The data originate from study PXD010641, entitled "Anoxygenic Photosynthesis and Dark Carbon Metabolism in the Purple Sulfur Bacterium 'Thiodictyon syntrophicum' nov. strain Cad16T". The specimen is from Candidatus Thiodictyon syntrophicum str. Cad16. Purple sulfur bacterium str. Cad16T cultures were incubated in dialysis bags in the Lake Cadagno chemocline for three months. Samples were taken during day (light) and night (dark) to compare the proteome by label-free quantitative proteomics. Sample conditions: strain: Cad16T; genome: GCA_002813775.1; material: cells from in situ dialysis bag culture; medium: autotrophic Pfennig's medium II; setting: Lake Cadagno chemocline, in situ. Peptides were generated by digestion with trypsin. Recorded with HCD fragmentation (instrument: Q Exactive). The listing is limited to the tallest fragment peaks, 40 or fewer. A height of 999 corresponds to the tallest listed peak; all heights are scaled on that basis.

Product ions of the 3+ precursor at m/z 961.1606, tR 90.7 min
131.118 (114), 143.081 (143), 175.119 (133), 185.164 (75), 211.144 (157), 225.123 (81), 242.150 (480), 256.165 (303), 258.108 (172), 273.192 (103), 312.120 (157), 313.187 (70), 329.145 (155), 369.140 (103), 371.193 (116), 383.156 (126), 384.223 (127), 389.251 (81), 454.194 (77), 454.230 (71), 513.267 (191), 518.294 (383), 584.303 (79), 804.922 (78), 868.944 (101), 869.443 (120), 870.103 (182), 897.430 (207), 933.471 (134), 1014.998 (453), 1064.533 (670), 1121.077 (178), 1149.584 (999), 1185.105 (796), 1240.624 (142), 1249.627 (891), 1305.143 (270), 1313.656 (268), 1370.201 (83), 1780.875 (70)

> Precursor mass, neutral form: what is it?
By the relation M = (m/z − 1.00728) × 3, M is 2880.460 Da.

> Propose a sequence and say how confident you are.
AALQEAGIVYEELVLNRDYTDETLR [high, 99%]

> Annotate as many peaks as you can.
175.119,y1
389.251,y3
518.294,y4
897.430,y7
868.944,y14 2+
933.471,y15 2+
1014.998,y16 2+
1064.533,y17 2+
1121.077,y18 2+
1149.584,y19 2+
1185.105,y20 2+
1249.627,y21 2+
1313.656,y22 2+
1370.201,y23 2+
143.081,b2
256.165,b3
384.223,b4
513.267,b5
584.303,b6
1240.624,y21-H2O 2+
1305.143,y22-NH3 2+
242.150,internal-LQ
258.108,internal-QE
313.187,internal-ALQ
329.145,internal-QEA
371.193,internal-LQE
869.443,y14 2+ isotope

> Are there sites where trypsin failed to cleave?
1, on the C-terminal side of R17.

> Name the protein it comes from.
Glutathione peroxidase (THSYN_16975, A0A2K8UAA4), residues 189 to 213.